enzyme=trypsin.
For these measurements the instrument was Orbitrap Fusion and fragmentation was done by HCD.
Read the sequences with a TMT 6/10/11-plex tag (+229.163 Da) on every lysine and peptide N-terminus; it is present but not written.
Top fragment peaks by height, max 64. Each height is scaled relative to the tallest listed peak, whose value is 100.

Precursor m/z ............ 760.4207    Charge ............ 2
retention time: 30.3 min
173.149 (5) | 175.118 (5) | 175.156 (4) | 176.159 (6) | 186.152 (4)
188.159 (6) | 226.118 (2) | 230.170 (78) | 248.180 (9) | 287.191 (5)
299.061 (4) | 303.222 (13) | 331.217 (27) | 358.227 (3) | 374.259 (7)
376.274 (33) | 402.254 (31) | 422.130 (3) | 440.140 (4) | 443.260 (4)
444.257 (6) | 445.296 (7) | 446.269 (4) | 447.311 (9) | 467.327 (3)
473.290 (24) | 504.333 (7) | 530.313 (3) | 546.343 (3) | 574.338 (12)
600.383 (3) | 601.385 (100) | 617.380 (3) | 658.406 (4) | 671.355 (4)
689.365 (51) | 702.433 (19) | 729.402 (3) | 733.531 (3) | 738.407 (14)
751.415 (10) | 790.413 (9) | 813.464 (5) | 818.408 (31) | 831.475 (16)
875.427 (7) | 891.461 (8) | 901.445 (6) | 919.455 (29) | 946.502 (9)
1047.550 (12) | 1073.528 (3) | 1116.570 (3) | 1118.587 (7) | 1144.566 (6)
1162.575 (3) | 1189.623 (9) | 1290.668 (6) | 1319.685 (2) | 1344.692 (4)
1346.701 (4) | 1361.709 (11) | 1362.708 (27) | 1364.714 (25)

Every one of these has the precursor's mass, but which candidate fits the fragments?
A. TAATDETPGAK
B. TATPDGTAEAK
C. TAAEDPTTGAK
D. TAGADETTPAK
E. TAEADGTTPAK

TAATDETPGAK, choice A. Counting the matched b and y ions gives 19 for A, 8 for B, 11 for C, 10 for D and 9 for E.

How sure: secure
Annotation: 226.118 PGA internal, 230.170 cleaved tag, 303.222 a1, 331.217 b1, 374.259 a2, 376.274 y1, 402.254 b2, 445.296 a3, 447.311 y2, 473.290 b3, 504.333 y3, 546.343 a4, 574.338 b4, 601.385 y4, 671.355 b5-H2O, 689.365 b5, 702.433 y5, 751.415 parent-H2O++, 790.413 a6, 813.464 y6-H2O, 818.408 b6, 831.475 y6, 891.461 a7, 901.445 b7-H2O, 919.455 b7, 946.502 y7, 1047.550 y8, 1073.528 b9, 1116.570 a10, 1118.587 y9, 1144.566 b10, 1189.623 y10